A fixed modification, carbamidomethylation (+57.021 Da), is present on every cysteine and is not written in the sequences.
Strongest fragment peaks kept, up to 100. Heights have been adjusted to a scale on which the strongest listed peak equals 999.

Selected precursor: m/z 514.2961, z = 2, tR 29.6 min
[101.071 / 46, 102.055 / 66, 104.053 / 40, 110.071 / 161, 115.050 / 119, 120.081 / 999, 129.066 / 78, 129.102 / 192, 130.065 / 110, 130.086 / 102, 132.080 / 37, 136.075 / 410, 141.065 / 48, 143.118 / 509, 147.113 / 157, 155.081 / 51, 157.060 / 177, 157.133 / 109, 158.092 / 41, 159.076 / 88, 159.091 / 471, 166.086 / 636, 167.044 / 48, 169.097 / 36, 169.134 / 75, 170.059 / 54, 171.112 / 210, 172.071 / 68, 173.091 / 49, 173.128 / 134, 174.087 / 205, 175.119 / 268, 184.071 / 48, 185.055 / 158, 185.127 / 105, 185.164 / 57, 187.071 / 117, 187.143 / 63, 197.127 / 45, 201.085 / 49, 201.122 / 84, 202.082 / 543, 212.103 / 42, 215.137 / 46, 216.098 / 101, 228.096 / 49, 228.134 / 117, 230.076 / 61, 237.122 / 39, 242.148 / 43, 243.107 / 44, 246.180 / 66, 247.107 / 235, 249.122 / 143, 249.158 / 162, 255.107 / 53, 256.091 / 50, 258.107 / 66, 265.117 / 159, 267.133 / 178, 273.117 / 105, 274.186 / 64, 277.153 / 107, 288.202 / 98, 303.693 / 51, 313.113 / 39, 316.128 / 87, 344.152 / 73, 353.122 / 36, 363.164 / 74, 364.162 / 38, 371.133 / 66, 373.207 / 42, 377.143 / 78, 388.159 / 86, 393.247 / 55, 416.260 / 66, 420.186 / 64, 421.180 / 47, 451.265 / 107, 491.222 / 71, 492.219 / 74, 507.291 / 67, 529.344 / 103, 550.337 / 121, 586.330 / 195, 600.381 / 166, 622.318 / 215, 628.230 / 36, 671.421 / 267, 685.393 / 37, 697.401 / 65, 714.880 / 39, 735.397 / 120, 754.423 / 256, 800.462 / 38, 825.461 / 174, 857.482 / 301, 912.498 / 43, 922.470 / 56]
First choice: GLGEAALQIR
Conf.: 99%
Mods: none; Molecular formula: C44H78N14O14; Monoisotopic mass: 1026.5822 Da; Error: -4.4 ppm; Intensity explained: 18%; Bonds covered: 8 of 9; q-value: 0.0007; Neutral mass: 1026.578 Da; Residues the ladder does not order: G1-L2
Identified fragments: [(175.12, "y1"), (288.20, "y2"), (416.26, "y3"), (529.34, "y4"), (600.38, "y5"), (671.42, "y6"), (800.46, "y7"), (857.48, "y8"), (171.11, "b2"), (228.13, "b3"), (158.09, "y1-NH3"), (143.12, "a2"), (101.07, "immonium Q"), (102.06, "immonium E")]

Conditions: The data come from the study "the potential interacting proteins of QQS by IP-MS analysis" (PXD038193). The material is from Arabidopsis thaliana. Sample details: material: anthers; time: flower stage 12-15; genotype: QQS overexpression (35S:QQS-Flag); extract: anti-FLAG immunoprecipitation. Digestion protease: trypsin. Instrument used: LTQ. Fragmentation used: HCD.